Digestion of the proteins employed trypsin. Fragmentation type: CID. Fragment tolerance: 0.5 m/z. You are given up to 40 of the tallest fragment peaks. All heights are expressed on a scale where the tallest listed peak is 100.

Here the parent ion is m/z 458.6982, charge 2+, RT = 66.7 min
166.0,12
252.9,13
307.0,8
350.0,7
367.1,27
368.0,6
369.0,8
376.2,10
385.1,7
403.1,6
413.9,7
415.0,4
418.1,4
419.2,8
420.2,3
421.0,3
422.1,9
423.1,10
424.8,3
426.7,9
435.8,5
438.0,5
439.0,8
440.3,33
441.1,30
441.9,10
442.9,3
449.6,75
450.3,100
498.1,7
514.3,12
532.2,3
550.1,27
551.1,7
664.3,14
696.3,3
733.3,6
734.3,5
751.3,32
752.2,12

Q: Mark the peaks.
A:
| m/z | ion |
|---|---|
| 166.0 | y1 |
| 252.9 | y2 |
| 350.0 | y3-NH3 |
| 367.1 | y3 |
| 368.0 | y3 M+1 |
| 385.1 | b4-H2O |
| 403.1 | b4 |
| 449.6 | prec-H2O++ |
| 514.3 | y4 |
| 532.2 | b5-H2O |
| 550.1 | b5 |
| 551.1 | b5 M+1 |
| 664.3 | b6 |
| 696.3 | y6-H2O |
| 733.3 | b7-H2O |
| 751.3 | b7 |
| 752.2 | b7 M+1 |

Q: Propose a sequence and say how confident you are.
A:
- AMSIM(+15.99)NSF [85%]
- AM(+15.99)SIMNSF [15%]
Positional isomers that this scan does not fully resolve.